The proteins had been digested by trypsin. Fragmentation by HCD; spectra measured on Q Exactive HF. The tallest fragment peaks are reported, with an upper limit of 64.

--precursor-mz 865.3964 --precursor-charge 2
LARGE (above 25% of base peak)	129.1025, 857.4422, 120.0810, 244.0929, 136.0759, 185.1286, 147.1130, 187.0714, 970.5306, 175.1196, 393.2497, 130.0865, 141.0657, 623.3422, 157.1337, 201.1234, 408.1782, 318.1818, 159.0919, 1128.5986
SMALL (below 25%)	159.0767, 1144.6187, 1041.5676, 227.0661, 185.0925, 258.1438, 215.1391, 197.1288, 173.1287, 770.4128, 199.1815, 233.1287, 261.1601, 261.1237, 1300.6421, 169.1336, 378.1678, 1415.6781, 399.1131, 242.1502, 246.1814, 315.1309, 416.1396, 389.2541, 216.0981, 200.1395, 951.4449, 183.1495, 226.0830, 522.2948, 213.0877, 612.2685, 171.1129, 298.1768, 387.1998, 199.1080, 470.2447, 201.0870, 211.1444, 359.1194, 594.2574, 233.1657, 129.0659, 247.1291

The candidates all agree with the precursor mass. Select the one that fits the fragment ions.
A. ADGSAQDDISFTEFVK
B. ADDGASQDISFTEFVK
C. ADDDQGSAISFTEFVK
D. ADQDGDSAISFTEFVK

D, that is, ADQDGDSAISFTEFVK. Looking at matched b and y ions, we get 10 for A, 11 for B, 11 for C and 14 for D.

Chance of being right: 0.99
Identified fragments:
ion	m/z
imm. F	120.0810
y1-H2O	129.1025
y1-NH3	130.0865
y1	147.1130
a2	159.0767
b2	187.0714
y2	246.1814
b3	315.1309
DQD internal	359.1194
FTE internal	378.1678
y3	393.2497
DQDG internal	416.1396
y4	522.2948
y5	623.3422
y6	770.4128
y7	857.4422
y8	970.5306
y9	1041.5676
y10	1128.5986
y12	1300.6421
y13	1415.6781